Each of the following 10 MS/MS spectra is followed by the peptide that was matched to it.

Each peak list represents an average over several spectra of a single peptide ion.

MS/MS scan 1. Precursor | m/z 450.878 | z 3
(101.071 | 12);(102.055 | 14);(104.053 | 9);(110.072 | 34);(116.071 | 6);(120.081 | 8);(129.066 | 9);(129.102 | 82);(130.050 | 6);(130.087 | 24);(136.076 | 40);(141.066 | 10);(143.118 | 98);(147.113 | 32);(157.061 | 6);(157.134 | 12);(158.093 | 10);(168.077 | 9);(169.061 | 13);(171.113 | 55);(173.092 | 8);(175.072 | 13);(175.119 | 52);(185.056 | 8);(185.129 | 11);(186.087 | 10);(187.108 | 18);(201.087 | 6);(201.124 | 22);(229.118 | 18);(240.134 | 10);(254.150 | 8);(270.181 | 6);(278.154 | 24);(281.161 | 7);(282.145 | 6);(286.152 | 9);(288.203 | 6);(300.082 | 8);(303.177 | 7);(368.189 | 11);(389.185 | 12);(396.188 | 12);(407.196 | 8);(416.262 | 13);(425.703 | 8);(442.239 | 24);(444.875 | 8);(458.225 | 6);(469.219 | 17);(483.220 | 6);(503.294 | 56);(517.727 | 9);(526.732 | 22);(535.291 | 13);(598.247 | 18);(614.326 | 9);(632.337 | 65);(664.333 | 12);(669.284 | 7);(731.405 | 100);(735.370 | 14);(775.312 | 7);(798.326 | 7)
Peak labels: y(1)-H2O at 129.102, y(1) at 147.113, y(2) at 278.154, y(1)-NH3 at 130.087, y(9)++ at 526.732, b(6)-H2O at 598.247, y(8)++ at 469.219, y(6) at 735.370, immonium E at 102.055, b(2)-NH3 at 169.061, y(4) at 535.291, b(4)-H2O at 396.188, a(1) at 101.071, y(5) at 664.333, y(3)-H2O at 389.185, y(6)++ at 368.189, b(2) at 186.087, a(2) at 158.093, b(2)-H2O at 168.077, y(9)-H2O++ at 517.727, immonium M at 104.053, y(3) at 407.196, precursor-H2O+++ at 444.875, y(7)++ at 425.703, b(7)-H2O at 669.284, b(3)-H2O at 281.161, b(8)-H2O at 798.326, b(3)-NH3 at 282.145, b(5)-H2O at 483.220, int(AEKE) at 458.225
Sequence: QGLDSDAEKEMK [99%]
Chemical formula: C54H91N15O23S; Source protein: Thiol:disulfide interchange protein DsbC (dsbC, P0AEG6); Position in protein: 146-157

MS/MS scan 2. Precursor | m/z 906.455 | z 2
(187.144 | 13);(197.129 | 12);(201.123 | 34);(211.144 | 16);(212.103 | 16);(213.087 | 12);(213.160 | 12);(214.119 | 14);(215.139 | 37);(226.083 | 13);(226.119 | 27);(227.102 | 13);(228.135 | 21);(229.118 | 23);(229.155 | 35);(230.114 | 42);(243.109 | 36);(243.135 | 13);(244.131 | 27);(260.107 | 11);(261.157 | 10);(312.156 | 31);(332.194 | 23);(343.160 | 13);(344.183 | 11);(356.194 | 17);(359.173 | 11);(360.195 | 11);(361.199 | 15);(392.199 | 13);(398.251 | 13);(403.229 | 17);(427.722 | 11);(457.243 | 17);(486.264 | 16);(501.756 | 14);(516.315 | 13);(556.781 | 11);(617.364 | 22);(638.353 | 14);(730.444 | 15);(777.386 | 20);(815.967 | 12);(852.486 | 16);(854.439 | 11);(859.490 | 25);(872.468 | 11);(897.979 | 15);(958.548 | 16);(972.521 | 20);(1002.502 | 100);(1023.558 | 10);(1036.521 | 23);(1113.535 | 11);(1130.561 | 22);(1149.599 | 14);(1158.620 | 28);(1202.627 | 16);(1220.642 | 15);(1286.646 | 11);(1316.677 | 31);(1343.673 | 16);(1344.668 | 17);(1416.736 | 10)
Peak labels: b(2) at 230.114, y(2)-NH3 at 244.131, y(9) at 1036.521, y(9)-CH4SO at 972.521, y(11)-H2O at 1202.627, b(2)-H2O at 212.103, y(11) at 1220.642, y(10) at 1149.599, y(3) at 392.199, b(2)-NH3 at 213.087, b(3)-H2O at 359.173, y(2) at 261.157
Sequence: QTFNTAIAAIM[Oxidation]ELMNK [85%]
Chemical formula: C78H130N20O25S2; Source protein: Leucine--tRNA ligase (leuS, P07813); Position in protein: 720-735

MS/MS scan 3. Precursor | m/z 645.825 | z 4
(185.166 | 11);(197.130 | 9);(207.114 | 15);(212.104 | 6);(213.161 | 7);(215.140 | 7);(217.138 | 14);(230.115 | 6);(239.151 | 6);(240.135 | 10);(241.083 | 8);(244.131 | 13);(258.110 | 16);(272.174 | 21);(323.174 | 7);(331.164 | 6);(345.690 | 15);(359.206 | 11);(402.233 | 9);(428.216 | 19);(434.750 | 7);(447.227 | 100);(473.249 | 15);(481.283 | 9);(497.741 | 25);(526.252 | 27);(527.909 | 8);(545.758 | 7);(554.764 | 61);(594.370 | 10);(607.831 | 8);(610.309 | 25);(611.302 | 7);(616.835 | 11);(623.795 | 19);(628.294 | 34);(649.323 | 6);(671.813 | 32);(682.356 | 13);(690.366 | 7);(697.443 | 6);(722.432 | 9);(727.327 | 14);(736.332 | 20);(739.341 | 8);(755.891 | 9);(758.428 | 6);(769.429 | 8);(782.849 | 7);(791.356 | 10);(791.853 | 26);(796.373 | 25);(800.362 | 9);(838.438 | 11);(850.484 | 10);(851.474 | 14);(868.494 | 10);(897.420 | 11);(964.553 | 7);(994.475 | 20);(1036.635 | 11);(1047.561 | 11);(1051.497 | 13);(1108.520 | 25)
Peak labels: y(11)++ at 554.764, y(12)++ at 628.294, y(13)++ at 671.813, y(10)++ at 526.252, y(15)-NH3++ at 791.853, y(9)++ at 497.741, y(5) at 610.309, y(7) at 796.373, y(11) at 1108.520, y(2) at 272.174, y(9) at 994.475, y(14)++ at 736.332, int(QE) at 258.110, y(4) at 473.249, b(7)-NH3 at 851.474, y(14)-H2O++ at 727.327, y(10) at 1051.497, y(3) at 359.206, y(8) at 897.420, b(7) at 868.494, y(15)-H2O++ at 791.356, b(5)-NH3 at 594.370, b(2)-NH3 at 240.135, b(7)-H2O at 850.484, b(4)-NH3 at 481.283, y(15)++ at 800.362, b(8)-NH3 at 964.553, y(11)-H2O++ at 545.758, y(5) isotope at 611.302, b(7)++ at 434.750, int(GGP) at 212.104, b(2)-H2O at 239.151, int(QE-CO) at 230.115
Sequence: QKQLLQELQESFGGPTGEHNSPR [99%]
Chemical formula: C110H174N34O38; Source protein: Chaperone protein DnaJ (dnaJ, P08622); Position in protein: 337-359

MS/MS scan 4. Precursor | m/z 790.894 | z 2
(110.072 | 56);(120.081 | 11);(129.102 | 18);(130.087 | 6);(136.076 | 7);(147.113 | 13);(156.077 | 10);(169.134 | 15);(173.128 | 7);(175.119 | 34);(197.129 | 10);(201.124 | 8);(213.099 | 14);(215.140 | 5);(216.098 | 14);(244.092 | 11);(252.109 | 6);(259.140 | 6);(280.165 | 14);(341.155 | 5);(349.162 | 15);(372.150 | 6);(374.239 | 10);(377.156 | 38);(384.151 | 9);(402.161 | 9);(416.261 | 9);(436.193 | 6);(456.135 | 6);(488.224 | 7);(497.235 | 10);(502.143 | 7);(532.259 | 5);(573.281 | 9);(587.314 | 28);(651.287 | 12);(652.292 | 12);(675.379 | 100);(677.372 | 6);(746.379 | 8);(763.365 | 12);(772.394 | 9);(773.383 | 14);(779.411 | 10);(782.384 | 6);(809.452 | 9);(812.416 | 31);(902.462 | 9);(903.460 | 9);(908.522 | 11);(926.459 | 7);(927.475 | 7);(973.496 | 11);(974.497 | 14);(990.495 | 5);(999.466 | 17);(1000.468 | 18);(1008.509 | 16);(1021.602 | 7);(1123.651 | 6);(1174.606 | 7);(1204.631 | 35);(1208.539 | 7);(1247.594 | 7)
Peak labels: immonium H at 110.072, b(3) at 377.156, y(10) at 1204.631, y(1) at 175.119, y(8) at 1008.509, a(3) at 349.162, immonium F at 120.081, y(6) at 779.411, y(3) at 416.261, b(5) at 573.281, precursor-NH3++ at 782.384, y(8)-H2O at 990.495
Sequence: Q[Gln->pyro-Glu]QHPVTQFTDQLR [90%]
Chemical formula: C69H105N21O22; Source protein: Glutamyl-Q tRNA(Asp) synthetase (gluQ, P27305); Position in protein: 145-157

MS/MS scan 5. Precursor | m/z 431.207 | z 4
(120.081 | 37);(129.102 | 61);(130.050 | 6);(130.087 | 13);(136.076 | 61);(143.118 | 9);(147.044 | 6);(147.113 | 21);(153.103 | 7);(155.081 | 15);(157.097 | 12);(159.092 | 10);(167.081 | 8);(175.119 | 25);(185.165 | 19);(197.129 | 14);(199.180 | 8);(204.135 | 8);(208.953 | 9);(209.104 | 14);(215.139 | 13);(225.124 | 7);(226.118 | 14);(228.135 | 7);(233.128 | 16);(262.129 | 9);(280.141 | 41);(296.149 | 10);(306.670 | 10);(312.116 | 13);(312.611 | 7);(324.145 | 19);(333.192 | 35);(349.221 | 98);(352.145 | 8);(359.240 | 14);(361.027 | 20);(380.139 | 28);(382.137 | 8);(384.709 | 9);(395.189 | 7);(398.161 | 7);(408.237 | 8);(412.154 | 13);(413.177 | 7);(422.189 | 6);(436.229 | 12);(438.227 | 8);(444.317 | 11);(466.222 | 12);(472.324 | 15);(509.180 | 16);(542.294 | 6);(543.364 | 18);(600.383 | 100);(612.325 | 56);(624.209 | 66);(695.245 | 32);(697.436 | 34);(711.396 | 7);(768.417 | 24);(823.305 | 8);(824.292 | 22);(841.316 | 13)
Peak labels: b(5)-NH3 at 624.209, y(1)-H2O at 129.102, y(5) at 612.325, int(AAH) at 280.141, y(2) at 333.192, b(6)-NH3 at 695.245, b(3)-NH3 at 380.139, y(7) at 768.417, b(7)-NH3 at 824.292, y(1) at 147.113, b(4)-NH3 at 509.180, b(5)-H2O++ at 312.116, y(1)-NH3 at 130.087, b(7)-H2O++ at 412.154, b(7) at 841.316, int(AAHW) at 466.222, y(5)++ at 306.670, immonium W at 159.092, y(7)++ at 384.709, b(7)-H2O at 823.305, int(HED) at 382.137, b(5)-NH3++ at 312.611, int(AHW) at 395.189, y(6) at 711.396, int(GVA) at 228.135
Sequence: QMHEDAELGVAAHWK [90%]
Chemical formula: C75H112N22O23S; Source protein: GTP pyrophosphokinase (relA, P0AG20); Position in protein: 342-356

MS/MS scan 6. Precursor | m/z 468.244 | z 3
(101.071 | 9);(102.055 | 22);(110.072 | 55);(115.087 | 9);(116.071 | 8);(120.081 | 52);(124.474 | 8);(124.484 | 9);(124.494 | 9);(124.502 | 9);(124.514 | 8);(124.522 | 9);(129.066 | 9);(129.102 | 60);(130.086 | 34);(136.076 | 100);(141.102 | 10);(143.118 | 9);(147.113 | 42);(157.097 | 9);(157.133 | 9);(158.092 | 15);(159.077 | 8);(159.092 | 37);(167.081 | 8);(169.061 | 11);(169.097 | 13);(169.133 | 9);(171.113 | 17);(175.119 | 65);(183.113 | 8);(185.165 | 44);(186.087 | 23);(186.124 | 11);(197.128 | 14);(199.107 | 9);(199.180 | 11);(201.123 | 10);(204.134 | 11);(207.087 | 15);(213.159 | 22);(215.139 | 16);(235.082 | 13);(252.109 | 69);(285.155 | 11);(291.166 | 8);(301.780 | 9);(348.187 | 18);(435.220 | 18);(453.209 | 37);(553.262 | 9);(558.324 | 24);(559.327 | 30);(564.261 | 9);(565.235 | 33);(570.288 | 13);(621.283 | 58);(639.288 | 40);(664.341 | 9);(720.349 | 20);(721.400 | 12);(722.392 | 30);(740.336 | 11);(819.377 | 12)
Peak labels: y(1)-H2O at 129.102, y(7) at 621.283, y(1) at 147.113, y(1)-NH3 at 130.086, b(2) at 186.087, immonium E at 102.055, y(8) at 720.349, y(5) at 435.220, y(4) at 348.187, a(2) at 158.092, b(6) at 570.288, y(2)-H2O at 186.124, y(2) at 204.134, b(2)-NH3 at 169.061, a(1) at 101.071, y(6) at 564.261, b(6)-NH3 at 553.262, y(3) at 291.166
Sequence: QGEVVGIVGESGSGK [98%]
Chemical formula: C58H99N17O23; Source protein: Dipeptide transport ATP-binding protein DppD (dppD, P0AAG0); Position in protein: 32-46

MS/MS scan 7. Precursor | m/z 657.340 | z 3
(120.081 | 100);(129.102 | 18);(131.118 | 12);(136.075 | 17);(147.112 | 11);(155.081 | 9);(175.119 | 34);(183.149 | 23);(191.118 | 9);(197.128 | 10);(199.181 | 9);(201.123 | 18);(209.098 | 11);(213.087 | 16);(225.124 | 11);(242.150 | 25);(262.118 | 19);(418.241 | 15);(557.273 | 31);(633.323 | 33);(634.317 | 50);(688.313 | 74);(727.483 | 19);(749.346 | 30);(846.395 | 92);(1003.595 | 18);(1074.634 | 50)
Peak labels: immonium F at 120.081, y(8) at 846.395, b(6) at 688.313, y(6) at 634.317, y(1) at 175.119, b(5) at 557.273, y(7) at 749.346, int(FN) at 262.118, int(PD) at 213.087, y(4) at 418.241, b(2) at 225.124, a(2) at 197.128
Sequence: Q[Gln->pyro-Glu]LAFNMLPLLPDSEGSVR [90%]
Chemical formula: C88H140N22O27S; Source protein: USG-1 protein (usg, P08390); Position in protein: 194-211

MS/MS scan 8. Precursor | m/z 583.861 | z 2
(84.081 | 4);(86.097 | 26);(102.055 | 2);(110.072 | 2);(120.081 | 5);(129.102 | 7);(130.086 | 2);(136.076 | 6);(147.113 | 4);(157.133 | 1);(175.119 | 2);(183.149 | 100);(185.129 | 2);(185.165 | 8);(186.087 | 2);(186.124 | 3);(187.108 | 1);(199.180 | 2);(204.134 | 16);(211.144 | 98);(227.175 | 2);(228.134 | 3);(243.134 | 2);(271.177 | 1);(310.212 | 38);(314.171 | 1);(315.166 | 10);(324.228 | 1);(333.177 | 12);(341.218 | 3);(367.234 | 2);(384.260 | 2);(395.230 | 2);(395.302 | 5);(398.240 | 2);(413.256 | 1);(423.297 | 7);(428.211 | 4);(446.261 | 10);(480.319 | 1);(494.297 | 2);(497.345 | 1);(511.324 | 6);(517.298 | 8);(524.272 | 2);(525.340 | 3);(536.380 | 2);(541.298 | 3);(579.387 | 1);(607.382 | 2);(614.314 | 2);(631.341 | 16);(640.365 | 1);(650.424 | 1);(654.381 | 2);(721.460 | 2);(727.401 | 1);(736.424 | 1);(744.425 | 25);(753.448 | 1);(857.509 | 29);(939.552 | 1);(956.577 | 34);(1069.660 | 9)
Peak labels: a(2) at 183.149, b(2) at 211.144, b(3) at 310.212, y(9) at 956.577, y(8) at 857.509, immonium L/I at 86.097, y(7) at 744.425, y(6) at 631.341, y(2) at 204.134, y(3) at 333.177, y(3)-H2O at 315.166, y(4) at 446.261, y(10) at 1069.660, y(5) at 517.298, b(4) at 423.297, y(1)-H2O at 129.102, a(4) at 395.302, immonium K-NH3 at 84.081, y(1) at 147.113, int(NALE) at 428.211, int(ILN) at 341.218, int(LN) at 228.134, y(2)-H2O at 186.124, int(NA) at 186.087, y(1)-NH3 at 130.086, y(6)-NH3 at 614.314, int(IL) at 227.175, b(7) at 721.460, int(AL) at 185.129, int(LE) at 243.134, int(IL-CO) at 199.180, immonium E at 102.055, b(5) at 536.380, int(ALE) at 314.171, y(2)-NH3 at 187.108, y(9)-NH3 at 939.552, y(7)-NH3 at 727.401, int(AL-CO) at 157.133, b(6) at 650.424
Sequence: PLVILNALEGK [99%]
Chemical formula: C54H95N13O15; Source protein: dTDP-glucose 4,6-dehydratase 1 (rfbB, P37759); Position in protein: 209-219

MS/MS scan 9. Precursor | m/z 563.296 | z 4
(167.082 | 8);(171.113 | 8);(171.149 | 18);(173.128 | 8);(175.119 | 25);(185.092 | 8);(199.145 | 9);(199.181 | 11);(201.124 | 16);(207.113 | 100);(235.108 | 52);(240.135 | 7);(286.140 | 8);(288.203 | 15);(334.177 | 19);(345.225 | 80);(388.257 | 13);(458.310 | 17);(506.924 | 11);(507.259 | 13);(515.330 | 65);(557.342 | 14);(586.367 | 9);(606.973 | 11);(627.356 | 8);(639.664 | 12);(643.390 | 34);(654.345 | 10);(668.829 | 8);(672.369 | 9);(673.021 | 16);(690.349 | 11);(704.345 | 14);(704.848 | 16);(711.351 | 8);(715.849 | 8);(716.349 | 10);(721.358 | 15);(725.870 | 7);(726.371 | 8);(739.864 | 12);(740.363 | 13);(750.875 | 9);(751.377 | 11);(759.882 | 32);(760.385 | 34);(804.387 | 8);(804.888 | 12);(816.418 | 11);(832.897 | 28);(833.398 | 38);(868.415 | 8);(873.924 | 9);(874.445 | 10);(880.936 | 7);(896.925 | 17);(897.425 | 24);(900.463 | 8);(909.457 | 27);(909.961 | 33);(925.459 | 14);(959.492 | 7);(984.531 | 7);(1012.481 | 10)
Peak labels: y(1) at 175.119, y(6) at 721.358, y(2) at 288.203, y(6)-NH3 at 704.345, y(8) at 925.459, b(12)-H2O++ at 654.345, y(9) at 1012.481, y(11)++ at 627.356, y(7) at 868.415, b(3)++ at 171.113
Sequence: RALENGEQVKLSGFGNFDLR [90%]
Chemical formula: C98H156N30O31; Source protein: Integration host factor subunit alpha (ihfA, P0A6X7); Position in protein: 36-55

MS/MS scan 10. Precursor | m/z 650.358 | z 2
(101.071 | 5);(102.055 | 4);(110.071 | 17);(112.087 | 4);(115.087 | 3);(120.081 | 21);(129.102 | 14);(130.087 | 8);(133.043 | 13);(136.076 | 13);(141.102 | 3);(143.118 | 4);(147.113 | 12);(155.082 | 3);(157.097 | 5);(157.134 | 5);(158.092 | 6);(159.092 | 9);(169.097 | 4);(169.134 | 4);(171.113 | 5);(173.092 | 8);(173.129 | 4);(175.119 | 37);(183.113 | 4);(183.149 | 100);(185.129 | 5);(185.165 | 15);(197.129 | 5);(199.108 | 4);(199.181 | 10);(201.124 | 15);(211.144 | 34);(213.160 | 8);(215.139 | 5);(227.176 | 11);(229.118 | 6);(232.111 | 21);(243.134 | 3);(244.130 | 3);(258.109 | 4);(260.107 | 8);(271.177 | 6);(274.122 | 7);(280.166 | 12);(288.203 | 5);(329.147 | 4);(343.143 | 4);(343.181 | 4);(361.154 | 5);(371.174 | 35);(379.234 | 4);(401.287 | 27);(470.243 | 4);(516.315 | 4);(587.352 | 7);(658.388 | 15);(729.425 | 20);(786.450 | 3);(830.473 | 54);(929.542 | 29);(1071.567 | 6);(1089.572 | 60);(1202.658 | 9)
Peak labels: a(2) at 183.149, y(10) at 1089.572, y(8) at 830.473, y(1) at 175.119, b(3) at 371.174, b(2) at 211.144, y(9) at 929.542, y(3) at 401.287, int(C[Carbamidomethyl]V-CO) at 232.111, y(7) at 729.425, int(VT) at 201.124, y(6) at 658.388, immonium C(cam) at 133.043, int(IL) at 227.176, int(IL-CO) at 199.181, y(11) at 1202.658, int(TA) at 173.092, int(C[Carbamidomethyl]V) at 260.107, y(5) at 587.352, int(IC[Carbamidomethyl]) at 274.122, y(2)-NH3 at 271.177, int(DI) at 229.118, y(10)-H2O at 1071.567, y(1)-NH3 at 158.092, int(C[Carbamidomethyl]VT) at 361.154, y(2) at 288.203, int(AAD) at 258.109, int(VT-H2O) at 183.113, int(VT-CO) at 173.129, b(4) at 470.243, a(3) at 343.181, int(AAAD) at 329.147, y(4) at 516.315, int(C[Carbamidomethyl]VT-H2O) at 343.143, immonium R-NH3 at 112.087, int(TA-H2O) at 155.082, int(TAA) at 244.130
Sequence: PIC[Carbamidomethyl]VTAAADILR [99%]
Chemical formula: C56H98N16O17S; Source protein: PhoH-like protein (ybeZ, P0A9K3); Position in protein: 53-64

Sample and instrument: Taxon: Escherichia coli. The data were collected using HCD fragmentation.